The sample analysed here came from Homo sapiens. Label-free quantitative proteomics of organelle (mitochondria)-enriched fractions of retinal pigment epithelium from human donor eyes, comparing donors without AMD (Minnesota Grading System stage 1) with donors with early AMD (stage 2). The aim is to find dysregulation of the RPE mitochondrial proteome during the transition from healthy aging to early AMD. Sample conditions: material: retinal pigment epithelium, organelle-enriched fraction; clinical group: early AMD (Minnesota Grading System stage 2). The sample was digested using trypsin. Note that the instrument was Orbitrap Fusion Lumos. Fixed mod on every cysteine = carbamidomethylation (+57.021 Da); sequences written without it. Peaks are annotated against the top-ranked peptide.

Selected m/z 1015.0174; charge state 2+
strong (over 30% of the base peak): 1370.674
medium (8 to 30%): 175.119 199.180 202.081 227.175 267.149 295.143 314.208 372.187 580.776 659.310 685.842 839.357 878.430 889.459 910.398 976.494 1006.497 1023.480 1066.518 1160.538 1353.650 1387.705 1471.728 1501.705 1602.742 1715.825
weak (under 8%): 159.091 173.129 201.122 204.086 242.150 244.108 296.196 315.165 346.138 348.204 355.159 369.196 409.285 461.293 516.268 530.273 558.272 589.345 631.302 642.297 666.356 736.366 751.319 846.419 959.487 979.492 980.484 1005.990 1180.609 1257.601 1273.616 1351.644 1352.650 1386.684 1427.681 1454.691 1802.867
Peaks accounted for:
| m/z | ion |
|---|---|
| 589.345 | y5 |
| 889.459 | y8 |
| 976.494 | y9 |
| 1386.684 | y13 |
| 1501.705 | y14 |
| 1602.742 | y15 |
| 1715.825 | y16 |
| 1802.867 | y17 |
| 227.175 | b2 |
| 314.208 | b3 |
| 296.196 | b3-H2O |
| 409.285 | b4-H2O |
| 199.180 | a2 |
| 1006.497 | prec-NH3 2+ |
| 372.187 | internal-LSGN |
Plausible peptides:
  LISLTDEN(-nh3)ALSGNEELTVK, very low
Measured neutral mass: 2028.020 Da